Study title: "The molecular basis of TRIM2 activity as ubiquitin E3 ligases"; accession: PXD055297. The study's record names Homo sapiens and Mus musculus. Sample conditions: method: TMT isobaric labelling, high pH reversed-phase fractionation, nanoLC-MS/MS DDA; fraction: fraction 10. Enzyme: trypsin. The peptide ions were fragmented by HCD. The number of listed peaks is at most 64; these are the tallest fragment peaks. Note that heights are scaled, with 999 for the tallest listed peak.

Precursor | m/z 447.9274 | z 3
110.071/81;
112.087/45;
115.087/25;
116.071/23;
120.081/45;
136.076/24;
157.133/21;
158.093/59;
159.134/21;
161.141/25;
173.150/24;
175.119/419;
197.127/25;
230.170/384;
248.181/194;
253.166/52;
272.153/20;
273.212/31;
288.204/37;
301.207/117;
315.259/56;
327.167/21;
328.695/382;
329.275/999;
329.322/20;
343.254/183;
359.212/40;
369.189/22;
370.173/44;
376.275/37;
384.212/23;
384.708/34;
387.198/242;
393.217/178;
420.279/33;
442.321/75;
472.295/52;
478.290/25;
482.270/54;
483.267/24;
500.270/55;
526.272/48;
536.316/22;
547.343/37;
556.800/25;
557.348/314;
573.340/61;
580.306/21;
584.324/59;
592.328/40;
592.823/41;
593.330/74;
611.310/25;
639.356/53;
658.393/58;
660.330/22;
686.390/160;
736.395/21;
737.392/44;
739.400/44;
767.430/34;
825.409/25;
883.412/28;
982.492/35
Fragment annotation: 175.119 -> y(1) +R, 387.198 -> y(3) +PD, 272.153 -> y(4)++ +R, 328.695 -> y(5)++ +I, 393.217 -> y(6)++ +Q(+0.98), 343.254 -> b(1) +(+229.16)-I, 442.321 -> b(2) +V, 557.348 -> b(3) +D, 686.390 -> b(4) +Q(+0.98), 478.290 -> b(6)++ +IR, 158.093 -> y(1)-NH3, 369.189 -> y(3)-H2O, 370.173 -> y(3)-NH3, 526.272 -> y(4)-NH3, 639.356 -> y(5)-NH3, 384.212 -> y(6)-H2O++, 982.492 -> y(8)-NH3, 315.259 -> a(1), 658.393 -> a(4), 482.270 -> int(IRPD), 112.087 -> R-NH3 immonium, 230.170 -> tag ion
Candidate peptides:
1) (+229.16)-IVDQ(+0.98)IRPDR (prob. 0.99)
Modified residues: a TMT 6/10/11-plex tag on the N-terminus and deamidation on Q4
Molecular formula: C55[13C]4H101N16[15N]O18
Mass error: -0.8 ppm
Bonds covered: 7 of 8
Residues the ladder does not order: P7-D8